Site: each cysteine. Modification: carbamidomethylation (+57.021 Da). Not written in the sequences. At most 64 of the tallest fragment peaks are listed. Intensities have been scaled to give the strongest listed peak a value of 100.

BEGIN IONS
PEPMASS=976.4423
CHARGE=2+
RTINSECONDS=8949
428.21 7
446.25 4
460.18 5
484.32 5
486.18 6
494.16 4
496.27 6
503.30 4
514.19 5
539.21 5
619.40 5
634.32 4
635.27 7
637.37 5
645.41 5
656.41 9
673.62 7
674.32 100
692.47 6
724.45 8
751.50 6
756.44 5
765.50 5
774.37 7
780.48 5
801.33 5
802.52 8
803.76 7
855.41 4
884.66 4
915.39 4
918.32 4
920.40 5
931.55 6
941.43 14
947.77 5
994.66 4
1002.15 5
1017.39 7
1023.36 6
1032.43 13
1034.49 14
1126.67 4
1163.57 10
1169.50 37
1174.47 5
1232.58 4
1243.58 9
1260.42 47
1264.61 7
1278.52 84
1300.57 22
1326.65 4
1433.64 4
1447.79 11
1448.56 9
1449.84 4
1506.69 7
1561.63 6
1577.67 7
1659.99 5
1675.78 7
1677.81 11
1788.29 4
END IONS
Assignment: EDFLFMHNEDPMAVEK [confident]
Formula: C86H126N20O28S2 | Error: +10.7 ppm | Intensity explained: 61% | Bond coverage: 9 of 15 | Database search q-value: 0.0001 | Neutral mass: 1950.870 Da | Stretches of unproven order: E1-L4, P11-M12, V14-K16
Fragment annotation: 428.21 is y4-H2O; 446.25 is y4; 634.32 is b5-H2O; 635.27 is b5-NH3; 656.41 is y6-H2O; 674.32 is y6; 724.45 is y12²⁺; 920.40 is b7; 1017.39 is b8-NH3; 1032.43 is y9; 1034.49 is b8; 1163.57 is b9; 1169.50 is y10; 1260.42 is b10-H2O; 1278.52 is b10; 1300.57 is y11; 1447.79 is y12; 1506.69 is b12; 1577.67 is b13

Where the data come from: The biological source of the sample is Leishmania donovani. Sample details: strain: HU3; material: promastigote cells; time: mid-logarithmic growth phase; medium: RPMI with 10% fetal bovine serum and hemin. Proteolysis: trypsin. Acquisition was done on LTQ Orbitrap Velos. Fragments were measured at unit resolution, so match them within 0.5 m/z.